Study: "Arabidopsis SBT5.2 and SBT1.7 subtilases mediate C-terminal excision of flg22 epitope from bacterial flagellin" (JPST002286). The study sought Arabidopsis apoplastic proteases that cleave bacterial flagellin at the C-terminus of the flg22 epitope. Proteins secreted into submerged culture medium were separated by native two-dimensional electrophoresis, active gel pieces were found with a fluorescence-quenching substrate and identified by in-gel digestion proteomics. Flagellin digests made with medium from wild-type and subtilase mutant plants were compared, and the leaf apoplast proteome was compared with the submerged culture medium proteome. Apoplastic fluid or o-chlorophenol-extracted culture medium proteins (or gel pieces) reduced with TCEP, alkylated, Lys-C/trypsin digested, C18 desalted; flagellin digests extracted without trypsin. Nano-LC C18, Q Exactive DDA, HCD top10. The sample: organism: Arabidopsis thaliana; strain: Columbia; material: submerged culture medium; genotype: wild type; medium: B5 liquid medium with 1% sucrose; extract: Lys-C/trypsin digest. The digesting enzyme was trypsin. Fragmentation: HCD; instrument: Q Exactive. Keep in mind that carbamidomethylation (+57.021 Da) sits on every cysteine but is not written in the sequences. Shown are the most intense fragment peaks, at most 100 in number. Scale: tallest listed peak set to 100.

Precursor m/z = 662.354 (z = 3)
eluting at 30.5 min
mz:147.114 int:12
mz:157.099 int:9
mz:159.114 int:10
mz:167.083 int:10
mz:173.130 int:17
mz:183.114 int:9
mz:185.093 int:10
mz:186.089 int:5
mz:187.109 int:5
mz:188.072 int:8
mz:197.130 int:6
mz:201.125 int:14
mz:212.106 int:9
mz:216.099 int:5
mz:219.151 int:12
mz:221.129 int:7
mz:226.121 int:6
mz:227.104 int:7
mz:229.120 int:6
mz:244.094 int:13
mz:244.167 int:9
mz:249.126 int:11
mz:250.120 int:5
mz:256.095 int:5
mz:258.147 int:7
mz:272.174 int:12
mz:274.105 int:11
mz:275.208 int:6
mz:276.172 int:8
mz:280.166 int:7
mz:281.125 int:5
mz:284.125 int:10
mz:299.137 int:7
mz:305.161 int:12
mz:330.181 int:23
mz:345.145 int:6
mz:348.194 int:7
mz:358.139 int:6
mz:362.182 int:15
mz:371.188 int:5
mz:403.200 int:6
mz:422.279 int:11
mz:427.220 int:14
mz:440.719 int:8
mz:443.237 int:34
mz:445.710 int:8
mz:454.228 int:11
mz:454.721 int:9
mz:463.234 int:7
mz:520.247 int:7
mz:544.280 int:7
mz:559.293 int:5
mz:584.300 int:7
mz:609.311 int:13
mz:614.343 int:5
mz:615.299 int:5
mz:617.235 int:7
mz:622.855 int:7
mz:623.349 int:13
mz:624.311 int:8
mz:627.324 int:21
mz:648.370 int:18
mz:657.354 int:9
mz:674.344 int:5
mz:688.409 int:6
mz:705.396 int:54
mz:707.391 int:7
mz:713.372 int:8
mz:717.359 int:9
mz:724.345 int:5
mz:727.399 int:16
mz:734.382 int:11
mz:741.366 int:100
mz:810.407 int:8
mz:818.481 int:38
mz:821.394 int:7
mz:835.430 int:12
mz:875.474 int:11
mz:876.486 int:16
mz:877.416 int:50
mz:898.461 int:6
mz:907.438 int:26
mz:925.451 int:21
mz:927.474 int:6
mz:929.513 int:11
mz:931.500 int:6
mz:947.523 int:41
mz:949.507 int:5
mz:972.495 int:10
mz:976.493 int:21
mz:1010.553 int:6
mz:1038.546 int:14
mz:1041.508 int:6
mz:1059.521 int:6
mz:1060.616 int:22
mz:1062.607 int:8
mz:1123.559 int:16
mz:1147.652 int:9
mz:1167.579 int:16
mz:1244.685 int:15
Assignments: 741.366 [b7]; 705.396 [y6]; 947.523 [y8]; 818.481 [y7]; 443.237 [b4]; 907.438 [b9-18]; 1060.616 [y9]; 627.324 [b6]; 925.451 [b9]; 648.370 [y5]; 173.130 [internal SI-28]; 1167.579 [b11]; 1244.685 [y11]; 362.182 [b7-18^2]; 1038.546 [b10]; 201.125 [internal SI]; 427.220 [internal PSIE]; 609.311 [b6-18]; 305.161 [b6-18^2]; 147.114 [y1]; 929.513 [y8-18]; 422.279 [y3]; 454.228 [b9-18^2]; 284.125 [internal GPE]; 185.093 [internal PS]; 167.083 [internal PS-18]; 212.106 [internal NP]; 454.721 [b9-17^2]; 1147.652 [y10]; 157.099 [internal PS-28]; 183.114 [internal SI-18]; 276.172 [internal FK]; 713.372 [a7]; 584.300 [b11^2]; 821.394 [b8-17]; 622.855 [y11^2]; 299.137 [internal NPS]; 463.234 [b9^2]; 227.104 [internal PE]; 275.208 [y2]; 281.125 [internal NPS-18]; 724.345 [b7-17]; 371.188 [b7^2]; 216.099 [internal TN]; 614.343 [y11-17^2]
Match: ARTNPSNPSIELGPEFKK (prob. 99%)
Modifications: none; Calculated mass: 1984.0378 Da; Matched intensity: 58%; Cleavages seen: 12 of 17; Observed mass: 1984.040 Da; Residues whose order the peaks leave open: A1-N4, P5-S6, P14-E15